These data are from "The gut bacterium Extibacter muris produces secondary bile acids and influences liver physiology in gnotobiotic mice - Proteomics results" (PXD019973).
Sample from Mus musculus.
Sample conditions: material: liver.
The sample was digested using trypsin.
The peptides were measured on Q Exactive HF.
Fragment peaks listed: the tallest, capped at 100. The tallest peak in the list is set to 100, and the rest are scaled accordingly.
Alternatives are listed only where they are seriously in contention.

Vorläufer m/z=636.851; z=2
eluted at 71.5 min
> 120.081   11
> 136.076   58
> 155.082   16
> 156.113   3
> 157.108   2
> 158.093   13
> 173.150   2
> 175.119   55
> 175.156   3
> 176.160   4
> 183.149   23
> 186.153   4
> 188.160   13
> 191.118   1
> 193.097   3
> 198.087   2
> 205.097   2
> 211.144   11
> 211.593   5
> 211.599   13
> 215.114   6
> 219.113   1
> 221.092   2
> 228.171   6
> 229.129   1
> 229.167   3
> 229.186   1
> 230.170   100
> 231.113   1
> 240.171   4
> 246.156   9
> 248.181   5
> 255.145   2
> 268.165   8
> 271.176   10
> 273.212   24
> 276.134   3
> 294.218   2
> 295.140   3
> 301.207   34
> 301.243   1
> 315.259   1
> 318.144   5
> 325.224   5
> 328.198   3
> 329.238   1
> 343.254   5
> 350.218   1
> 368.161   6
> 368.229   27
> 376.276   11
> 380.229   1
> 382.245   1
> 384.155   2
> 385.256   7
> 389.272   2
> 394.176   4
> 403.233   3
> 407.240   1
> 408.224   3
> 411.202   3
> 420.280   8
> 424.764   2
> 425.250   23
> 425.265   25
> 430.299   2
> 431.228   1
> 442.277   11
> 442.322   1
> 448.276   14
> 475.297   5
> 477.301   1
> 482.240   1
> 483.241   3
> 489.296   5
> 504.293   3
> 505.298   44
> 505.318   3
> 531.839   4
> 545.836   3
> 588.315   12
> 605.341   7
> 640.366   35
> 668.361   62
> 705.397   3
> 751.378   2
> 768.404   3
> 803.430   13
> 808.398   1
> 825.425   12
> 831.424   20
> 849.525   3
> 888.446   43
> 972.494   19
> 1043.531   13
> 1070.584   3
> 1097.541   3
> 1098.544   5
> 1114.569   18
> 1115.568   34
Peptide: (+229.16)-AFGYYGPLR
Confidence in the match: very strong
Formula: C59[13C]4H90N13[15N]O14; Calculated mass: 1271.6865 Da; Bond coverage: 7 of 8; From protein: Serine/arginine-rich splicing factor 3 (Srsf3, P84104); Location: 29-37; Protein's organism: Mus musculus; Precursor neutral mass: 1271.687 Da
Ion assignments: 175.119 y(1), 385.256 y(3), 442.277 y(4), 605.341 y(5), 768.404 y(6), 825.425 y(7), 972.494 y(8), 301.207 b(1), 448.276 b(2), 505.298 b(3), 668.361 b(4), 831.424 b(5), 888.446 b(6), 157.108 y(1)-H2O, 158.093 y(1)-NH3, 271.176 y(2)-NH3, 368.229 y(3)-NH3, 425.250 y(4)-NH3, 588.315 y(5)-NH3, 751.378 y(6)-NH3, 808.398 y(7)-NH3, 273.212 a(1), 420.280 a(2), 477.301 a(3), 640.366 a(4), 803.430 a(5), 155.082 int. GP, 183.149 int. PL-CO, 193.097 int. GY-CO, 205.097 int. FG, 211.144 int. PL, 221.092 int. GY, 268.165 int. GPL, 318.144 int. YGP, 368.161 int. FGY, 384.155 int. GYY, 431.228 int. YGPL, 120.081 imm. F, 136.076 imm. Y, 230.170 intact tag